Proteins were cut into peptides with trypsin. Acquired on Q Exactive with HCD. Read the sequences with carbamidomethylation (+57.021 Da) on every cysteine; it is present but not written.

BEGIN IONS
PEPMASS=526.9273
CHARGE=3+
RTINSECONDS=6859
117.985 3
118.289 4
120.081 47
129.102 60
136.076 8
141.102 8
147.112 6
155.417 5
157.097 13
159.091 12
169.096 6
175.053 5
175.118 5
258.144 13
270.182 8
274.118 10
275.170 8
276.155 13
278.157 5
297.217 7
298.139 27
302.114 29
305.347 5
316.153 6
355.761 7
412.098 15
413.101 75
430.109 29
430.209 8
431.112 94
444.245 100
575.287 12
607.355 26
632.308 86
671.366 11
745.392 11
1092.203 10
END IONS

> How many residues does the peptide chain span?
15 residues long.

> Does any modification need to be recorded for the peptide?
Negative.

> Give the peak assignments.
147.112 is y1, 276.155 is y2, 444.245 is y4, 575.287 is y5, 632.308 is y6, 745.392 is y7, 157.097 is b2, 258.144 is y2-H2O, 129.102 is a2, 141.102 is internal PA-CO, 169.096 is internal PA, 274.118 is internal DW-CO, 298.139 is internal PAE, 302.114 is internal DW, 120.081 is immonium F, 159.091 is immonium W

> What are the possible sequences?
GVDWFASAIGMPAEK (0.99)

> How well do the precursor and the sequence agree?
Calc. m/z 526.9255, error +3.3 ppm.